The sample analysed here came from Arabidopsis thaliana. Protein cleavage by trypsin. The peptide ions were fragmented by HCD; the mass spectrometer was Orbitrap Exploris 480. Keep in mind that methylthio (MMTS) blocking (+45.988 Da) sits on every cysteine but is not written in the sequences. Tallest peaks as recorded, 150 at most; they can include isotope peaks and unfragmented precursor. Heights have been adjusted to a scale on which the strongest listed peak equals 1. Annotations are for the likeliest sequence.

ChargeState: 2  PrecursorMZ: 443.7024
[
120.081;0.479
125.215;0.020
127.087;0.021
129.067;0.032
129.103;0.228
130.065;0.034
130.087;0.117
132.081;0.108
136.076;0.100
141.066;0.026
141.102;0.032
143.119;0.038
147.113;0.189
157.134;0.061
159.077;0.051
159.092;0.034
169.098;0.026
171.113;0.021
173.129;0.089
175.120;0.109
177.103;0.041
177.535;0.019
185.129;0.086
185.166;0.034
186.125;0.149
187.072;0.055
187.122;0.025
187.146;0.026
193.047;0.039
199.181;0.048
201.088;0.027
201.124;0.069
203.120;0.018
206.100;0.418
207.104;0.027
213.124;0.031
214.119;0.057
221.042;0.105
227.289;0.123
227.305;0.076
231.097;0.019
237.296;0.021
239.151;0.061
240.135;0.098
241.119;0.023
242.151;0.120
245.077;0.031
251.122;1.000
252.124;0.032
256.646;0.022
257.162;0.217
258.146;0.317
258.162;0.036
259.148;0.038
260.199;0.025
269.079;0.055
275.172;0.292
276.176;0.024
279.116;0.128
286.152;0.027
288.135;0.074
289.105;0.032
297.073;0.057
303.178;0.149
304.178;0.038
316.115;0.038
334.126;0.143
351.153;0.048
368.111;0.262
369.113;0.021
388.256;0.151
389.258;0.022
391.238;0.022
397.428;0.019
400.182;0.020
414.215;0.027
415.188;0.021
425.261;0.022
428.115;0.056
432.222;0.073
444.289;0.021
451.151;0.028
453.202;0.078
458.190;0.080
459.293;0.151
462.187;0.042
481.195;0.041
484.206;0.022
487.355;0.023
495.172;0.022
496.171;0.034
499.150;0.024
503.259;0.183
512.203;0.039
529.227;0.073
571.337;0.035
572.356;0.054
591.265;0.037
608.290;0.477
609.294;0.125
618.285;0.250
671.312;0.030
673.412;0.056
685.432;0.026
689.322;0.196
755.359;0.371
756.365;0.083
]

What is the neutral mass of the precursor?
The expression (m/z − 1.00728) × 2 evaluates to 885.390 Da.

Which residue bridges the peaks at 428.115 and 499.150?
gap=71.035; residue=alanine (A); residue mass=71.037

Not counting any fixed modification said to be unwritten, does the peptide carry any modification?
No reportable modification.

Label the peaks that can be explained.
Imm-F 120.08
y1-H2O+ 129.10
y1-NH3+ 130.09
y1+ 147.11
AI-CO internal 157.13
AI internal 185.13
CA-CO internal 193.05
CA internal 221.04
IQ internal 242.15
a2+ 251.12
a2+ 13C 252.12
y2-H2O+ 257.16
y2-NH3+ 258.15
y2-H2O+ 13C 258.16
y2-NH3+ 13C 259.15
FC-CO internal 269.08
y2+ 275.17
y2+ 13C 276.18
b2+ 279.12
FC internal 297.07
CAI internal 334.13
FCA internal 368.11
FCA internal 13C 369.11
y3+ 388.26
y3+ 13C 389.26
b3+ 428.12
y4+ 459.29
CAIQ internal 462.19
FCAI internal 481.20
b4+ 499.15
y5-NH3+ 591.27
y5+ 608.29
y5+ 13C 609.29
y6+ 755.36
y6+ 13C 756.37

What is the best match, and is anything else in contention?
MFCAIQK
Probability: 99%

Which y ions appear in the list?
y1, y2, y3, y4, y5 and y6.

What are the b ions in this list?
b2, b3 and b4.

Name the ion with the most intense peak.
m/z 251.122 corresponds to a2+, i.e. the first 2 residues (MF), charge 1+, minus CO.